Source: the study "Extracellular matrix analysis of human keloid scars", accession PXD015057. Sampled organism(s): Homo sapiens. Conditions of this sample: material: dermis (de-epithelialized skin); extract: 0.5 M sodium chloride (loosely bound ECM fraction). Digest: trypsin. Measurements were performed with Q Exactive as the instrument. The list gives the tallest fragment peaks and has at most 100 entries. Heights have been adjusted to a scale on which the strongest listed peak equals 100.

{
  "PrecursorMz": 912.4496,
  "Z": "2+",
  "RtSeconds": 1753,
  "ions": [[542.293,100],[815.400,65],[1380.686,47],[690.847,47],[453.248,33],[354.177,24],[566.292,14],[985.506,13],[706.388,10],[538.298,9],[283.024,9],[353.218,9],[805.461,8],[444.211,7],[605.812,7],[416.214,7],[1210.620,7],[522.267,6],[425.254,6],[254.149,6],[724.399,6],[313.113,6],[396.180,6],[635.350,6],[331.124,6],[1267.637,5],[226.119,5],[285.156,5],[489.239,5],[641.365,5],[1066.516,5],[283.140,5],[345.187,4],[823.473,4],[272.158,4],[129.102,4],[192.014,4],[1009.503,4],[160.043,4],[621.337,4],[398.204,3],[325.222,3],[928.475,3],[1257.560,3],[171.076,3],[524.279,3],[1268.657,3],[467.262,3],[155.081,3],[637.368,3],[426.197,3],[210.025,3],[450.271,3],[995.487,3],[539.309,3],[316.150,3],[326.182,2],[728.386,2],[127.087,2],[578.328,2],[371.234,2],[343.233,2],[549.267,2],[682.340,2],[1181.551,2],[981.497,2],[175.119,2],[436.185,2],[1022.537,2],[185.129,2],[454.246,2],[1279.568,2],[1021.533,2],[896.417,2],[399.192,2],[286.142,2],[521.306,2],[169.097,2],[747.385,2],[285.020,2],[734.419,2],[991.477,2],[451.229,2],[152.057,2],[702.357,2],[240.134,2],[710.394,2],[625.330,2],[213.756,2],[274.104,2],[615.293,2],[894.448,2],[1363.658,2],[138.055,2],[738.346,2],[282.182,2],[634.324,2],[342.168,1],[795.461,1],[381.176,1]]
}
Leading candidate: GDTGLP[+15.9949]GPQGIP[+15.9949]GGVGSP[+15.9949]GR (0.75)
Observed mass: 1822.885 Da
Fragment annotation: 175.119: y1; 254.149: internal TGL-H2O; 272.158: internal TGL; 274.104: b3; 283.140: internal GPQ; 313.113: b4-H2O; 331.124: b4; 345.187: y3; 416.214: a5; 426.197: b5-H2O; 444.211: b5; 489.239: y5; 566.292: internal P[+15.9949]GPQGI; 605.812: y13^2+; 634.324: y14^2+; 682.340: y15-NH3^2+; 690.847: y15^2+; 702.357: y8; 747.385: y16^2+; 815.400: y9; 896.417: b10; 928.475: y10; 981.497: a11; 985.506: y11; 991.477: b11-H2O; 1009.503: b11; 1210.620: y13; 1267.637: y14; 1363.658: y15-NH3; 1380.686: y15